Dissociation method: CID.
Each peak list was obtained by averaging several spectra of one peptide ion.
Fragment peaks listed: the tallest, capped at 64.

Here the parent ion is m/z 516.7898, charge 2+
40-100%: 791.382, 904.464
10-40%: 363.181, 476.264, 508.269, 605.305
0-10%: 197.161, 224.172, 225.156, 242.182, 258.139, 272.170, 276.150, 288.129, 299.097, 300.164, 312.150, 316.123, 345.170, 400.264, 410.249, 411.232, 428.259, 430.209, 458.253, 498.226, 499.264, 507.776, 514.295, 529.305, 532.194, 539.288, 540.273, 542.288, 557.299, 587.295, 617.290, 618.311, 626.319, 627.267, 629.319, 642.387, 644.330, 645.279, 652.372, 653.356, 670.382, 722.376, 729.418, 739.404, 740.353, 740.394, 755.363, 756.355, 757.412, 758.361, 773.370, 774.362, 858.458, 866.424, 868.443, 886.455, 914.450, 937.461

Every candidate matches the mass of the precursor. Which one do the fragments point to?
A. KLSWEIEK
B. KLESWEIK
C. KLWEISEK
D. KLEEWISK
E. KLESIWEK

KLWEISEK, candidate C. For the b and y ions, the match counts are 7 for A, 7 for B, 12 for C, 4 for D and 7 for E.

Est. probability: 0.99
Interpreted peaks:
791.382  y6
904.464  y7
605.305  y5
476.264  y4
363.181  y3
508.269  prec-NH3(2+)
557.299  b4
316.123  internal WE
886.455  b7
670.382  b5
757.412  b6
773.370  y6-H2O
774.362  y6-NH3
587.295  y5-H2O
642.387  a5
428.259  b3
540.273  b4-NH3
300.164  internal LW
739.404  b6-H2O
258.139  y2-H2O
507.776  prec-H2O(2+)
276.150  y2
868.443  b7-H2O
542.288  internal LWEI
242.182  b2
458.253  y4-H2O
653.356  b5-NH3
345.170  y3-H2O
858.458  a7
272.170  internal LW-CO
224.172  b2-H2O
729.418  a6
400.264  a3
411.232  b3-NH3
529.305  a4
539.288  b4-H2O
225.156  b2-NH3
410.249  b3-H2O
288.129  internal WE-CO
652.372  b5-H2O